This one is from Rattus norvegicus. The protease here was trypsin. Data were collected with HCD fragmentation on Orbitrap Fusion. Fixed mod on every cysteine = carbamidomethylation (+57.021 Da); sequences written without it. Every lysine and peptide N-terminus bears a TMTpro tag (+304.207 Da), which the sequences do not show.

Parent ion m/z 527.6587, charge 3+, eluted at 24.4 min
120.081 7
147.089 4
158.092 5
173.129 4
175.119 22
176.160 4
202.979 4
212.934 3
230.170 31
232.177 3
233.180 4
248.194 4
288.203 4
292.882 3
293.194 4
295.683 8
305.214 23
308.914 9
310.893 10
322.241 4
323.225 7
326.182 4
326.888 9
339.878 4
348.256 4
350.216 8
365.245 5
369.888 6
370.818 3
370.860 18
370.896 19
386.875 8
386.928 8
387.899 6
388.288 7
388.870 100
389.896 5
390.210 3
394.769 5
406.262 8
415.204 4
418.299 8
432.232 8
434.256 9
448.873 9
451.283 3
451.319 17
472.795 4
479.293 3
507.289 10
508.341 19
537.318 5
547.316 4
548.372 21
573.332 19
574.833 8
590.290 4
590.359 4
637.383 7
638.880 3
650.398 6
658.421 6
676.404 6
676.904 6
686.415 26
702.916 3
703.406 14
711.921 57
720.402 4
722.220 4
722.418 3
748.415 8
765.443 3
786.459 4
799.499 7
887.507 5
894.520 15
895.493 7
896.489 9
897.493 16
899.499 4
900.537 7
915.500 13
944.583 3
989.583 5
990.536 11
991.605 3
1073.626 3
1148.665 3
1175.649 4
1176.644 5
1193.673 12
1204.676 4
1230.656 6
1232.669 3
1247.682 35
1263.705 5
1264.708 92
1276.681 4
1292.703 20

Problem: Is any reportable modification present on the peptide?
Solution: No modifications to list.

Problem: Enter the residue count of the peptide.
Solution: Residue count: 8.

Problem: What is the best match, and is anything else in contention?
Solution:
1) ERLIQEGK - 0.98

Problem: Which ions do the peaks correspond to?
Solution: 686.415 b3-NH3, 305.214 intact tag, 508.341 y2, 573.332 b2-NH3, 451.319 y1, 434.256 b1, 748.415 y4-NH3, 406.262 a1, 295.683 b2²⁺, 799.499 b4-NH3, 637.383 y3, 537.318 b6²⁺, 472.795 b5²⁺, 590.359 b2, 1073.626 b6, 991.605 y6, 765.443 y4, 944.583 b5